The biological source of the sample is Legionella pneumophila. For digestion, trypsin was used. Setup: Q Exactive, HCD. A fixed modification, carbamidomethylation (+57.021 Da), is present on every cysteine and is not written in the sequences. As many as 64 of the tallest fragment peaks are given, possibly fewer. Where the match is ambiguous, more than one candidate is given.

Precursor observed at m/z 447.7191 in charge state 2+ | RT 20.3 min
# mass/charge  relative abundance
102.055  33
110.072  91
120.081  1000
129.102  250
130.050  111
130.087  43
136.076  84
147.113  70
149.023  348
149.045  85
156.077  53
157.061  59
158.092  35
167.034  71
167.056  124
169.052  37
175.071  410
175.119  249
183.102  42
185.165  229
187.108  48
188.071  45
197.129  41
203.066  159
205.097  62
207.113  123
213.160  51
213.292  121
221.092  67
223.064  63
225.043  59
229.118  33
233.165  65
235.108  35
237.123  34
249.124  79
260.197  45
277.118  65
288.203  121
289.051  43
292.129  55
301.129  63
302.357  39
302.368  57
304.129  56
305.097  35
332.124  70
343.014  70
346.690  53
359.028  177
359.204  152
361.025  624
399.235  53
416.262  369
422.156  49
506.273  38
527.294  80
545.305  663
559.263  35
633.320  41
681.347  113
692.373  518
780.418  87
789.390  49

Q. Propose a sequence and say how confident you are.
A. DSFEQLR, confident

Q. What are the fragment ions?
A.
ion	m/z
E immonium	102.06
F immonium	120.08
y1-NH3	158.09
a2	175.07
y1	175.12
b2	203.07
internal SF-CO	207.11
internal SF	235.11
internal FE-CO	249.12
internal FE	277.12
y2	288.20
b3-H2O	332.12
y5++	346.69
y3-NH3	399.24
y3	416.26
y4-H2O	527.29
y4	545.31
y5	692.37

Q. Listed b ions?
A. b2.

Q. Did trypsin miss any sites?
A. None.